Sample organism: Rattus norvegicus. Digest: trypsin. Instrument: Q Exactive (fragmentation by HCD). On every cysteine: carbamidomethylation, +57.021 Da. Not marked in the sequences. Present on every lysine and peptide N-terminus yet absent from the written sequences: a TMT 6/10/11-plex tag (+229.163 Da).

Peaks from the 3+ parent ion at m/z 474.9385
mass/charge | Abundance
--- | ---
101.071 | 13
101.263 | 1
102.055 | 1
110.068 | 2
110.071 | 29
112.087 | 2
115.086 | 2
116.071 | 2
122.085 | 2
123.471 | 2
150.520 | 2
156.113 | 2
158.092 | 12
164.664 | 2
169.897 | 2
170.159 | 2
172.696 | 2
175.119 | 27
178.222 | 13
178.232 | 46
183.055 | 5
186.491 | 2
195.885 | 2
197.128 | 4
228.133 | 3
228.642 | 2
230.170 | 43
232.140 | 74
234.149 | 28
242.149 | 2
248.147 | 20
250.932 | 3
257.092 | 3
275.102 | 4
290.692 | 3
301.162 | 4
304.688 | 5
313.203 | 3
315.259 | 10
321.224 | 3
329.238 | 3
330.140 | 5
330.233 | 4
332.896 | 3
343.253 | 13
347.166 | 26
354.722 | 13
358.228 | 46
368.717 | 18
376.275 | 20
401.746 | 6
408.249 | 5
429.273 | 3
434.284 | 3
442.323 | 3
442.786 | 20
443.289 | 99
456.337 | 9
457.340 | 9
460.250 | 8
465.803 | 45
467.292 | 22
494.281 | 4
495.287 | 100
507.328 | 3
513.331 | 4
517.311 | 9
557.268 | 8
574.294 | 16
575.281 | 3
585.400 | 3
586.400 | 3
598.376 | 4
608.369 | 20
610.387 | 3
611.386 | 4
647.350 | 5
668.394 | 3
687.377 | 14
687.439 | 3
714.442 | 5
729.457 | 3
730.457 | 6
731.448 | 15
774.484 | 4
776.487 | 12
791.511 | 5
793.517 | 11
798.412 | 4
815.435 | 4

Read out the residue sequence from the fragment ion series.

Taking the precursor at m/z 474.9385 with its charge of 3+, we get a neutral mass of 1421.794 Da.

y series, C-terminal residue first, counted from water plus a proton (19.018):
y1 175.119: +156.101 = R
y2 232.140: +57.021 = G
y3 347.166: +115.026 = tentatively D
y4 460.250: +113.084 = L/I
y5 574.294: +114.044 = N
y6 687.377: +113.083 = L/I
y7 815.435: +128.058 = Q
MH+ minus the last y ion: 607.37 = residues not identified by this step

From the N-terminus, the b series, with one proton (1.007) as its origin:
b1 358.228: +357.221 = Q with the terminal +229.16
b2 495.287: +137.059 = H
b3 608.369: +113.082 = L/I

Sequence with mass gaps: QHLQLNL(115.026 Da)GR. Leu and Ile weigh the same, so both are written L.

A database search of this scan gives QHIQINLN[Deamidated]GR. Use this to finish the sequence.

The gap of 115.026 is N[Deamidated], calculated 115.027.
Calculated mass 1421.794 Da; observed 1421.794 Da.

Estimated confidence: very strong
Assigned peaks:
immonium Q	101.07
immonium H	110.07
immonium R-NH3	112.09
y1-NH3	158.09
y1	175.12
internal IN	228.13
whole tag	230.17
y2	232.14
internal IQ	242.15
b2++	248.15
b3++	304.69
y3-NH3	330.14
a1	330.23
y3	347.17
b1	358.23
b4++	368.72
y4	460.25
a2	467.29
b2	495.29
y5-NH3	557.27
y5	574.29
b3	608.37
y6	687.38
y7-NH3	798.41
y7	815.44